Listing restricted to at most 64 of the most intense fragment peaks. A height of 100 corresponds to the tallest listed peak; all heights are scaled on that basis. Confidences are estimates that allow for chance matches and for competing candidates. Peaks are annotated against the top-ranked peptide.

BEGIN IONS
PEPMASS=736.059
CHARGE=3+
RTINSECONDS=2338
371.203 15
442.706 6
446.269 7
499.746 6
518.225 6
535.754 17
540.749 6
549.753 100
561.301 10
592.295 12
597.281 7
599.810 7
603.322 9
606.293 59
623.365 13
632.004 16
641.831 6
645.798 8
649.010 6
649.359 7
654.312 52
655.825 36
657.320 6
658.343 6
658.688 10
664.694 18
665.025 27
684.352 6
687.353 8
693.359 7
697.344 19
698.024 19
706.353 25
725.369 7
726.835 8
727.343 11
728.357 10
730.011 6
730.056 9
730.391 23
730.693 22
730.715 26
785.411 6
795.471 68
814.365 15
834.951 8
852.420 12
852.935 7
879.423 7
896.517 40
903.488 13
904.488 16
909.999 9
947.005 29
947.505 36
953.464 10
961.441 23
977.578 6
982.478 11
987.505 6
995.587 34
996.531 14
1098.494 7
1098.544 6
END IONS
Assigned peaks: 371.203 [y3]; 540.749 [b9-H2O²⁺]; 549.753 [b9²⁺]; 597.281 [b10-H2O²⁺]; 606.293 [b10²⁺]; 623.365 [y11²⁺]; 655.825 [b11²⁺]; 664.694 [y17³⁺]; 665.025 [y17³⁺ isotope]; 697.344 [b12-H2O²⁺]; 706.353 [b12²⁺]; 730.056 [precursor-H2O³⁺]; 730.391 [precursor-NH3³⁺]; 795.471 [y7]; 814.365 [b7]; 834.951 [y14²⁺]; 852.935 [b15-H2O²⁺]; 896.517 [y8]; 903.488 [y15²⁺]; 947.005 [y16²⁺]; 947.505 [y16²⁺ isotope]; 961.441 [b8]; 977.578 [y9-H2O]; 995.587 [y9]; 996.531 [y17²⁺]; 1098.494 [b9]
Ranked matches:
1) DVVSHEFFHIVTPLTIHSK | 0.99
Molecular formula: C103H156N26O28 | Theoretical neutral mass: 2205.1582 Da | Bond coverage: 11 of 18 | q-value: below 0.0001 | Observed mass: 2205.155 Da | Residues whose order the peaks leave open: D1-V2, E6-F7, P13-I16, H17-K19

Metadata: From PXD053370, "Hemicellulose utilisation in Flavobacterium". Origin (species): Flavobacterium sp. F52. Experimental condition: strain: DSM2064 (UW101); material: whole cells; medium: minimal A medium with xyloglucan. Cleaved with trypsin. Data acquired on Orbitrap Fusion.